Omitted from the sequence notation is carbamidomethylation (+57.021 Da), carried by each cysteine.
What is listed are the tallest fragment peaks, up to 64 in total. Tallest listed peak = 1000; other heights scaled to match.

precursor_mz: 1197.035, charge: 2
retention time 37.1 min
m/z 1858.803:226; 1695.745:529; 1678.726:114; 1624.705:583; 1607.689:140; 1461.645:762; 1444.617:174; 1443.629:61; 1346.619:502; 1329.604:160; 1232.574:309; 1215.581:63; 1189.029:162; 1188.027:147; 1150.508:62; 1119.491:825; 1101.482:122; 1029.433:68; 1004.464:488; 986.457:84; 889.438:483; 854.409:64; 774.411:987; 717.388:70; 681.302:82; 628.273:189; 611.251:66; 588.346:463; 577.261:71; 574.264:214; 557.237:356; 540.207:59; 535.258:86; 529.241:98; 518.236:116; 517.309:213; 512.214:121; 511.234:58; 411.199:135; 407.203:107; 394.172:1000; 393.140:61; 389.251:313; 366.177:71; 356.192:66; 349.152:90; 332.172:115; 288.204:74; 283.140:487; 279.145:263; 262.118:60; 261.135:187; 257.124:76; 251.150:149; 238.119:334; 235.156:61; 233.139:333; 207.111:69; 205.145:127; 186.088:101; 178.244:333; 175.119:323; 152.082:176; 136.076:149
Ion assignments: 175.119 is y1, 288.204 is y2, 389.251 is y3, 517.309 is y4, 588.346 is y5, 717.388 is y6, 774.411 is y7, 889.438 is y8, 1004.464 is y9, 1119.491 is y10, 1232.574 is y11, 1346.619 is y12, 1461.645 is y13, 1624.705 is y14, 1695.745 is y15, 1858.803 is y16, 279.145 is b2, 407.203 is b4, 535.258 is b5, 986.457 is y9-H2O, 1101.482 is y10-H2O, 1443.629 is y13-H2O, 1444.617 is y13-NH3, 1607.689 is y14-NH3, 1678.726 is y15-NH3, 261.135 is b2-H2O, 332.172 is b3-H2O, 518.236 is b5-NH3, 681.302 is b6-NH3, 1029.433 is b9-H2O, 152.082 is a1, 251.150 is a2, 1188.027 is precursor-H2O 2+, 186.088 is internal GQ, 257.124 is internal AGQ, 349.152 is internal GQY, 356.192 is internal VAGQ, 393.140 is internal YDN, 136.076 is imm(Y)
Assignment: (ac)-HVAGQYAYDNLDDDGEAQTLR
Confidence in the match: 0.90
Could also be: none
Modifications: acetylation on the N-terminus | Matched intensity: 68% | Precursor neutral mass: 2392.055 Da

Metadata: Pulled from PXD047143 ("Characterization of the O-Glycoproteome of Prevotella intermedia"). The sample material stems from Prevotella intermedia ATCC 25611 = DSM 20706. Recorded for this sample: strain: ATCC 25611. The digest was prepared with trypsin. MS instrument: Orbitrap Fusion Lumos.